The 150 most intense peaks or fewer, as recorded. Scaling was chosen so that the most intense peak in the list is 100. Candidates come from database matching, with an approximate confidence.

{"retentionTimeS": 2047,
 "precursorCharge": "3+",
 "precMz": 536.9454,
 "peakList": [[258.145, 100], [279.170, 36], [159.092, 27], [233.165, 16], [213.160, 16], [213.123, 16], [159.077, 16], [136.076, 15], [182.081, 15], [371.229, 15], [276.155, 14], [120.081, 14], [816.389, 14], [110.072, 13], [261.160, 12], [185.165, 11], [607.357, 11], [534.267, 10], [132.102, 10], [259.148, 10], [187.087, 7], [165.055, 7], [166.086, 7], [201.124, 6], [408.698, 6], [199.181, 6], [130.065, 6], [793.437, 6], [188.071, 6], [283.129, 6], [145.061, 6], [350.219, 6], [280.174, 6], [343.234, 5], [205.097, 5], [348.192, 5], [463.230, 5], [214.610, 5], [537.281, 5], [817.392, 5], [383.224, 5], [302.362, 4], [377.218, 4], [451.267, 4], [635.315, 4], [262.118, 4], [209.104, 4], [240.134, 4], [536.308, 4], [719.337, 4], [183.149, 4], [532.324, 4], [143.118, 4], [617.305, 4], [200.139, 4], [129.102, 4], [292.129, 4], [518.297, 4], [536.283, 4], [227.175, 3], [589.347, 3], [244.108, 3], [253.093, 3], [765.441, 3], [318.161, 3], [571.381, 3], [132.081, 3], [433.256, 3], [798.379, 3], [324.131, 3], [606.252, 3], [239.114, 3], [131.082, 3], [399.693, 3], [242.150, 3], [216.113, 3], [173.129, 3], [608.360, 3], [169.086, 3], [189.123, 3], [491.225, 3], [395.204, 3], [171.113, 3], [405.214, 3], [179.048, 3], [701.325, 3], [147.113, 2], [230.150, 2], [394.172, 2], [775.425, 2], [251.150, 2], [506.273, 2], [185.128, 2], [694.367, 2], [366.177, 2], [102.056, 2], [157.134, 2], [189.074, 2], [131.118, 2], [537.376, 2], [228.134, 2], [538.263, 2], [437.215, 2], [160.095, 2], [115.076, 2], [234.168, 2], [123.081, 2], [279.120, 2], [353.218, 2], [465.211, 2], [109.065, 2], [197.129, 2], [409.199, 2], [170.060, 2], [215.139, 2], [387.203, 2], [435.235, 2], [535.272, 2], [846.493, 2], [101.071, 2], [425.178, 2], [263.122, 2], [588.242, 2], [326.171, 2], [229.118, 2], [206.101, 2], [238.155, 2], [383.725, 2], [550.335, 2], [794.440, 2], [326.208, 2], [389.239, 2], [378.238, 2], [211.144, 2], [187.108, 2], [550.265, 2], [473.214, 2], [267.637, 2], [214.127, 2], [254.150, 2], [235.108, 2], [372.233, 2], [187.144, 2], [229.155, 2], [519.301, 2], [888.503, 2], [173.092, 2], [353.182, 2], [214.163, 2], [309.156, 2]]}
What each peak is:
  182.08 y1 +Y
  283.13 y2 +T
  491.23 y4 +HA
  606.25 y5 +D
  719.34 y6 +L
  816.39 y7 +P
  408.70 y7^2+
  213.16 b2 +VI
  350.22 b3 +H
  451.27 b4 +T
  550.34 b5 +V
  607.36 b6 +G
  793.44 b7 +W
  473.21 y4-H2O
  588.24 y5-H2O
  701.33 y6-H2O
  798.38 y7-H2O
  399.69 y7-H2O^2+
  433.26 b4-H2O
  532.32 b5-H2O
  589.35 b6-H2O
  775.43 b7-H2O
  185.17 a2
  765.44 a7
  240.13 int TVG-H2O
  258.15 int TVG
  324.13 int DHA
  326.17 int PLD
  366.18 int LDH
  395.20 int HTVG
  425.18 int DHAT
  437.22 int LDHA
  463.23 int PLDH
  534.27 int PLDHA
  635.32 int PLDHAT
  110.07 immonium H
  136.08 immonium Y
  159.09 immonium W
  160.10 immonium W isotope
  214.16 b2 isotope
  259.15 int TVG isotope
  409.20 y7^2+ isotope
  535.27 int PLDHA isotope
  608.36 b6 isotope
  794.44 b7 isotope
  817.39 y7 isotope
Likeliest peptide: VIHTVGWPLDHATY
Assignment confidence: confident
Alternatives: nothing close
Elemental formula: C76H109N19O20; Error: +2.9 ppm; Precursor neutral mass: 1607.814 Da; Order not shown by the fragments: V1-I2, H11-A12

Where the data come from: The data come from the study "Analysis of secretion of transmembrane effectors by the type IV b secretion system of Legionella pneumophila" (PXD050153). The analysed material came from Legionella pneumophila. Proteolysis: trypsin. Instrument and fragmentation method: Q Exactive, HCD.